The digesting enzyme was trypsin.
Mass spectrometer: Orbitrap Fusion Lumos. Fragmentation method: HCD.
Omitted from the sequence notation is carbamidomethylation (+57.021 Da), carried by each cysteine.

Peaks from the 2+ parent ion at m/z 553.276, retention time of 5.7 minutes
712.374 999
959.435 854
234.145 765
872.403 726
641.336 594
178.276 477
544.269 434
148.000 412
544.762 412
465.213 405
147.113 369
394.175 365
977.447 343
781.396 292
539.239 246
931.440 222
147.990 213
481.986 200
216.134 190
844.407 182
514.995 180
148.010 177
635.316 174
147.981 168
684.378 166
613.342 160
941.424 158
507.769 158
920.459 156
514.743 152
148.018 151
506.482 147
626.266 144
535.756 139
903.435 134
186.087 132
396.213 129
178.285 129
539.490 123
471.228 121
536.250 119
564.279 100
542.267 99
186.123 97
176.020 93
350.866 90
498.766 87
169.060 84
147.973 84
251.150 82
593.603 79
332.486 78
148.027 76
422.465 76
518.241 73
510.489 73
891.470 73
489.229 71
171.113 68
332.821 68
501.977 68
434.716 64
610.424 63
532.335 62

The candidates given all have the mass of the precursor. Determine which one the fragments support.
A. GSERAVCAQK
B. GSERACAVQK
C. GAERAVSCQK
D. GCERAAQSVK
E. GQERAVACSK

Option: E; peptide: GQERAVACSK. Ion types: b and y; matched: 2 for A, 2 for B, 2 for C, 2 for D and 15 for E.

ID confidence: 99%
Fragment ions: 147.113 y1, 234.145 y2, 394.175 y3, 465.213 y4, 564.279 y5, 635.316 y6, 396.213 y7++, 920.459 y8, 186.087 b2, 471.228 b4, 542.267 b5, 641.336 b6, 712.374 b7, 872.403 b8, 959.435 b9, 216.134 y2-H2O, 903.435 y8-NH3, 169.060 b2-NH3, 941.424 b9-H2O, 613.342 a6, 684.378 a7, 844.407 a8, 931.440 a9, 544.269 parent-H2O++, 544.762 parent-NH3++, 171.113 int AV